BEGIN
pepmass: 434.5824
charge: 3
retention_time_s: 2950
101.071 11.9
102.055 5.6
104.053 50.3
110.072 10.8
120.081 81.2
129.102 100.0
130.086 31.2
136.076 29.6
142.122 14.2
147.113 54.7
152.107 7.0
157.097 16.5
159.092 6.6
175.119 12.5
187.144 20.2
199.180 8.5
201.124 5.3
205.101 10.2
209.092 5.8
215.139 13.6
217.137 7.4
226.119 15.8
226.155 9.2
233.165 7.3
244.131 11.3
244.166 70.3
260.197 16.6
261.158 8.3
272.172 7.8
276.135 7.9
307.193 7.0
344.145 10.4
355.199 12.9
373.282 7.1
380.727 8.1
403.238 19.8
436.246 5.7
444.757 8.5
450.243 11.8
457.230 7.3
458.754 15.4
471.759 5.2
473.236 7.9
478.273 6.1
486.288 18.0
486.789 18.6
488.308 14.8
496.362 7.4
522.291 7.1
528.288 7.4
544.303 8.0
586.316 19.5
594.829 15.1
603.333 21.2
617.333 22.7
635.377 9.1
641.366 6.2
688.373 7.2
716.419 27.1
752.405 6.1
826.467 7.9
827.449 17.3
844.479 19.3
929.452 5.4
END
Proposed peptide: LTDKQIDDLLK
Confidence: secure
Mods: none
Formula: C57H100N14O20
Mass error: +1.2 ppm
Explained intensity: 44%
Cleavages seen: 10 of 10
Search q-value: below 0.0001
Peak annotations:
imm. Q	101.071
y1-H2O+	129.102
y1-NH3+	130.086
y1+	147.113
y3++	187.144
b2+	215.139
y2+	260.197
int(IDD)	344.145
y3+	373.282
int(IDDL)	457.230
int(TDKQ)	473.236
y8-NH3++	478.273
y8++	486.789
y4+	488.308
y9++	544.303
b5+	586.316
y10++	594.829
y5+	603.333
y6+	716.419
y7-H2O+	826.467
y7-NH3+	827.449
y7+	844.479
b8+	929.452
Looks chimeric with: KRNEIFQMAMLEPK (4+), giving y2+ 244.166, y4+ 486.288, b4+ 528.288, y5+ 617.333, y6+ 688.373

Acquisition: Organism of origin: Maribacter sp. MAR_2009_72. Recorded for this sample: strain: MAR_2009_72 (DSM 29384); material: cells; medium: HaHa_100V with 0.3 g/L casamino acids; treatment: galactose; dose: 2 g/L; time: harvest at OD600 0.25. Peptides were produced with trypsin as the protease. The spectra come from Q Exactive HF, and fragmentation was by HCD.